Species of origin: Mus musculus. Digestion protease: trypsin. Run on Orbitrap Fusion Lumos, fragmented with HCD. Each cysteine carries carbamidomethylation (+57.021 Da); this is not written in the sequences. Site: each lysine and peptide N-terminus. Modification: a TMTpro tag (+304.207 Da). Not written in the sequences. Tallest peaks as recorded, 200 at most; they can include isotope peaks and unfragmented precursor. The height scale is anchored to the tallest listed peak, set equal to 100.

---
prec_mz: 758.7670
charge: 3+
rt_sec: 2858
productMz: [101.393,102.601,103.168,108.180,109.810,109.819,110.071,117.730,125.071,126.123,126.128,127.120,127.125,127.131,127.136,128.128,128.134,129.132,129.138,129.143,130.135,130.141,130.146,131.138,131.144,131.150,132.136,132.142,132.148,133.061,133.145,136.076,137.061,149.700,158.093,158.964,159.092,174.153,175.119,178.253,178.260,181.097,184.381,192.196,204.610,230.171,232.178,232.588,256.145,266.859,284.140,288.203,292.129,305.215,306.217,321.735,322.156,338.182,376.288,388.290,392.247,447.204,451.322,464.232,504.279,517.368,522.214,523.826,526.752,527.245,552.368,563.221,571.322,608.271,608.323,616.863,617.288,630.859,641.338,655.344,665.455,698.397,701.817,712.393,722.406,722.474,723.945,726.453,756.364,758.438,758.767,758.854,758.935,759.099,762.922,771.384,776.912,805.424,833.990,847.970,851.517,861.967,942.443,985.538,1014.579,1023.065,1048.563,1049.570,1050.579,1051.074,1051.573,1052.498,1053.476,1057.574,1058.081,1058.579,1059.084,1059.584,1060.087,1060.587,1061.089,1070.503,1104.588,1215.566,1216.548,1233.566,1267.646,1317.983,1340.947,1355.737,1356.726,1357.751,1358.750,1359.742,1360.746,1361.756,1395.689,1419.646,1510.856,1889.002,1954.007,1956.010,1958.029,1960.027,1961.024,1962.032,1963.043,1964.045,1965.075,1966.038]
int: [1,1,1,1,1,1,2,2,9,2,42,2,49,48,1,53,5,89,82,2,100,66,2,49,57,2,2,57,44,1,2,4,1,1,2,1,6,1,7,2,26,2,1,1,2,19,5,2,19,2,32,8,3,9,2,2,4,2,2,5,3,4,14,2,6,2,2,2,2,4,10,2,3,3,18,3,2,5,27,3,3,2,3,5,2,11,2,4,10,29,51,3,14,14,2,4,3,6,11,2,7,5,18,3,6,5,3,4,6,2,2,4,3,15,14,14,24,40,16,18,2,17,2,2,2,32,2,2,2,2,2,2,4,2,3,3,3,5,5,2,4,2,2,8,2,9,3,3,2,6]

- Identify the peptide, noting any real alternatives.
  STDYGKYEGLTK 99%

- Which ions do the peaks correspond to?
  m/z 126.123: reporter
m/z 126.128: reporter
m/z 127.120: reporter
m/z 127.125: reporter
m/z 127.131: reporter
m/z 127.136: reporter
m/z 128.128: reporter
m/z 128.134: reporter
m/z 129.132: reporter
m/z 129.138: reporter
m/z 129.143: reporter
m/z 130.135: reporter
m/z 130.141: reporter
m/z 130.146: reporter
m/z 131.138: reporter
m/z 131.144: reporter
m/z 131.150: reporter
m/z 132.136: reporter
m/z 132.142: reporter
m/z 132.148: reporter
m/z 133.145: reporter
m/z 136.076: immonium Y
m/z 305.215: intact tag
m/z 306.217: intact tag iso1
m/z 392.247: b1
m/z 451.322: y1
m/z 552.368: y2
m/z 608.323: b3
m/z 630.859: b6 2+
m/z 665.455: y3
m/z 712.393: b7 2+
m/z 722.474: y4
m/z 723.945: y7 2+
m/z 758.767: prec 3+
m/z 759.099: prec 3+ iso1
m/z 771.384: b4
m/z 776.912: b8 2+
m/z 805.424: b9 2+
m/z 833.990: y9 2+
m/z 851.517: y5
m/z 861.967: b10 2+
m/z 1014.579: y6

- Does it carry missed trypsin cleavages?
  1 missed, following K6.

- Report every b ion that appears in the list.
  b1, b3, b4, b6, b7, b8, b9 and b10.

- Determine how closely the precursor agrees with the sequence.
  theoretical_mz=758.7648; error=+2.9 ppm.

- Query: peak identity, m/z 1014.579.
  The ion observed at m/z 1014.579 is y6. It represents the last 6 residues (YEGLTK), charge 1+.